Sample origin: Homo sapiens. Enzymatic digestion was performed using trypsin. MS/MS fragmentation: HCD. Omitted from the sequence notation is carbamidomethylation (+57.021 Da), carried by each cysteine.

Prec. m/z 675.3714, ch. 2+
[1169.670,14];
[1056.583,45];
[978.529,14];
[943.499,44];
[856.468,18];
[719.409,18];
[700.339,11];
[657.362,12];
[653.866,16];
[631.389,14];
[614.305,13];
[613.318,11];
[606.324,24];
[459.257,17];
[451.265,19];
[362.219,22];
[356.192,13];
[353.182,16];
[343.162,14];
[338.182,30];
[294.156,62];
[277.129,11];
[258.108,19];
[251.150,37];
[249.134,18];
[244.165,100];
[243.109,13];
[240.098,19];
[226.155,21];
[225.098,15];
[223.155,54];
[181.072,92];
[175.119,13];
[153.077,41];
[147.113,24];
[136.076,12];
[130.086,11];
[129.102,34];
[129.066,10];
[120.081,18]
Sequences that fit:
  (+43.01)-HIISHLFSQPK (0.99)
Modified residues: carbamylation on the N-terminus
Calculated mass: 1348.7252 Da
Precursor error: +2.3 ppm
Intensity explained: 74%
Species: Homo sapiens
Residues whose order the peaks leave open: S8-Q9
Fragment annotation:
[1169.670,14] "y10+";
[1056.583,45] "y9+";
[978.529,14] "unassigned";
[943.499,44] "y8+";
[856.468,18] "y7+";
[719.409,18] "y6+";
[700.339,11] "unassigned";
[657.362,12] "unassigned";
[653.866,16] "unassigned";
[631.389,14] "unassigned";
[614.305,13] "unassigned";
[613.318,11] "b5-H2O+";
[606.324,24] "y5+";
[459.257,17] "y4+";
[451.265,19] "internal IISH";
[362.219,22] "unassigned";
[356.192,13] "unassigned";
[353.182,16] "unassigned";
[343.162,14] "unassigned";
[338.182,30] "internal ISH";
[294.156,62] "b2+";
[277.129,11] "unassigned";
[258.108,19] "unassigned";
[251.150,37] "internal HL";
[249.134,18] "unassigned";
[244.165,100] "y2+";
[243.109,13] "unassigned";
[240.098,19] "unassigned";
[226.155,21] "y2-H2O+";
[225.098,15] "internal SH";
[223.155,54] "internal HL-CO";
[181.072,92] "b1+";
[175.119,13] "unassigned";
[153.077,41] "a1+";
[147.113,24] "y1+";
[136.076,12] "unassigned";
[130.086,11] "y1-NH3+";
[129.102,34] "y1-H2O+";
[129.066,10] "unassigned";
[120.081,18] "imm(F)"